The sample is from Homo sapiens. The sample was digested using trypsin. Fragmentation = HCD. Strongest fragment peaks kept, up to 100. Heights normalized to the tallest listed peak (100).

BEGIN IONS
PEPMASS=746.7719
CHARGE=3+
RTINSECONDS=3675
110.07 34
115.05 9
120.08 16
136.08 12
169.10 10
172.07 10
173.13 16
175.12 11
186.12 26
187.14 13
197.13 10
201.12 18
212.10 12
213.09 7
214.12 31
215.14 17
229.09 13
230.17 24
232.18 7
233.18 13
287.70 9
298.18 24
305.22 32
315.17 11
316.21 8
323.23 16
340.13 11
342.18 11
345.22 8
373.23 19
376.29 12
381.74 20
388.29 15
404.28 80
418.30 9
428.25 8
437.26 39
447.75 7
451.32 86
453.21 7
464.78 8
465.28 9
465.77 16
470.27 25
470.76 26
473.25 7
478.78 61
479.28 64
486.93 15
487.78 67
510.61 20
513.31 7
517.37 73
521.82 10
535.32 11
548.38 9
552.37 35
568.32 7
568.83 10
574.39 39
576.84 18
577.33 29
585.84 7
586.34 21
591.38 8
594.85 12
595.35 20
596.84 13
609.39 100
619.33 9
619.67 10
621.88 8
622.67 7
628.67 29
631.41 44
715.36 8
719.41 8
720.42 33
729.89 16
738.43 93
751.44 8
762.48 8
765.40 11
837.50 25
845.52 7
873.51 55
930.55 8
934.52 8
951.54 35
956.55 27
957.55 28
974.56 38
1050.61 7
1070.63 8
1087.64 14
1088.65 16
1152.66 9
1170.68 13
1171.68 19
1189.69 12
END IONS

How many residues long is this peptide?
16 residues.

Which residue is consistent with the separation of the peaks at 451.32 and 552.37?
The residue mass of threonine (T) is 101.05, which matches the gap of 101.05.

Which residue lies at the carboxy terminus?
K = lysine.

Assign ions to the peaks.
y1 at 451.32, y2 at 552.37, y3 at 609.39, y4 at 738.43, y5 at 837.50, y6 at 951.54, y7 at 1050.61, b1 at 404.28, b2 at 517.37, b3 at 574.39, b4 at 631.41, b6 at 873.51, b7 at 974.56, b8 at 1087.64, y3-H2O at 591.38, y4-H2O at 720.42, y6-NH3 at 934.52, b7-H2O at 956.55, b9-H2O at 1170.68, a1 at 376.29, a6 at 845.52, GG internal at 115.05, GN internal at 172.07, TV-CO internal at 173.13, VN-CO internal at 186.12, TL-CO internal at 187.14, TL-H2O internal at 197.13, TV internal at 201.12, VN internal at 214.12, TL internal at 215.14, GGN internal at 229.09, TVN internal at 315.17, LGGN internal at 342.18, LTVN internal at 428.25, tag ion at 305.22, b7-H2O iso1 at 957.55, b8 iso1 at 1088.65, b9-H2O iso1 at 1171.68

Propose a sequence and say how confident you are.
1. [TMTpro]-VLGGNQTLTVNVEGTK[TMTpro], probability 99%